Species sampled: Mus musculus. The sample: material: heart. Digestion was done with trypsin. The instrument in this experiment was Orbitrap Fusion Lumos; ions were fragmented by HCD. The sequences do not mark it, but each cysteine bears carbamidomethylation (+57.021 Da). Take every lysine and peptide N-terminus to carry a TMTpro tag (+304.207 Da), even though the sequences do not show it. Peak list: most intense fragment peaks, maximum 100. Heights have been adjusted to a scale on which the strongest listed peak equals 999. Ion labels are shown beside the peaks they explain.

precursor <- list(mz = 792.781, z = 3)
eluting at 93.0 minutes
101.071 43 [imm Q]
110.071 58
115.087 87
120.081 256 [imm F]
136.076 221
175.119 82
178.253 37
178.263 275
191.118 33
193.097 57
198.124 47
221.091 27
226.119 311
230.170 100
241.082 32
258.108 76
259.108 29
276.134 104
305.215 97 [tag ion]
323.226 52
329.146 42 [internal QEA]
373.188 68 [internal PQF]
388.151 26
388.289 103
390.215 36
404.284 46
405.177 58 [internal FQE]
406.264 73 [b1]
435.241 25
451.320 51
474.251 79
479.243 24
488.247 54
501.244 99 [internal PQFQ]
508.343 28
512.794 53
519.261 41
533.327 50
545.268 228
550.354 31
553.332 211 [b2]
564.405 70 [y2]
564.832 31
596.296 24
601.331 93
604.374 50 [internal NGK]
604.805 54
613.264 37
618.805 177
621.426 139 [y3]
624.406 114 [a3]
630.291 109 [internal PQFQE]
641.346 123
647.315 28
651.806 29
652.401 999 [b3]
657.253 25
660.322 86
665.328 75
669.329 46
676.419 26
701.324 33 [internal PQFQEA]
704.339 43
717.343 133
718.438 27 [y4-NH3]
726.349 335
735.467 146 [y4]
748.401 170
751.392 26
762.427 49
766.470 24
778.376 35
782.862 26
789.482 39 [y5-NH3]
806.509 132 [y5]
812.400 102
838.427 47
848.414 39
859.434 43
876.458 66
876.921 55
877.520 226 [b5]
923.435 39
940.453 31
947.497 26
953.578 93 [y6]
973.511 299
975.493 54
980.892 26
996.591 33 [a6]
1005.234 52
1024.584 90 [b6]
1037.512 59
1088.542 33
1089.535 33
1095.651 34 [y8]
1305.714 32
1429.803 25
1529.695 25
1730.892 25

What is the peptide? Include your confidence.
TFVPQFQEAAFANGKL
How sure: 99%